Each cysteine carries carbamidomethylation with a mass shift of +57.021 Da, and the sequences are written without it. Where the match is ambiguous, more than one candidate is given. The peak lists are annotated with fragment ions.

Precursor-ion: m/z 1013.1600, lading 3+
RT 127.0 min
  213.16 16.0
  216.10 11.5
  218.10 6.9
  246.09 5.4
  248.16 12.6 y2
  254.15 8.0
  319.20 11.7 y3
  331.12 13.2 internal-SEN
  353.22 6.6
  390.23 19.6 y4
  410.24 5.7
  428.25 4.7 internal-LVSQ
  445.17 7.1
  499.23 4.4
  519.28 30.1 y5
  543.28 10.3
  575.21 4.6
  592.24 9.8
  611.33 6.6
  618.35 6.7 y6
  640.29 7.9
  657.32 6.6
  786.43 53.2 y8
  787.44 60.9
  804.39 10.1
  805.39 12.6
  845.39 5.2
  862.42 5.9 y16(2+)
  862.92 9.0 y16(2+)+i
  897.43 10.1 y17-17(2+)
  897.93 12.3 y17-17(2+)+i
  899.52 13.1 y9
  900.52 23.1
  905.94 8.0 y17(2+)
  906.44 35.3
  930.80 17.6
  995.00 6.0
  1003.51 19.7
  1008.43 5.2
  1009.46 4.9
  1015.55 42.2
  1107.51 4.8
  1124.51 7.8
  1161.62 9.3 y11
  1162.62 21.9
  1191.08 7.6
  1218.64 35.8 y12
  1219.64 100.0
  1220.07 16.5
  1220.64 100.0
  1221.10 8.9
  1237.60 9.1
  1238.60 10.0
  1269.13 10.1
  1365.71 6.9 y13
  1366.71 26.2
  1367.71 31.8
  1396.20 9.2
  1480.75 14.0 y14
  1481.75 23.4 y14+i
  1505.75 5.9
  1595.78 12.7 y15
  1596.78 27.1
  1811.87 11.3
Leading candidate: TWLSENQRLVSQDN[Deamidated]FGFDLPAVEAATK [0.75] or TWLSENQRLVSQ[Deamidated]DNFGFDLPAVEAATK [0.05]
The fragments leave the site open.

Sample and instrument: Sample origin: Homo sapiens. Conditions of this sample: material: glioblastoma cell line cells. Frag. method: HCD.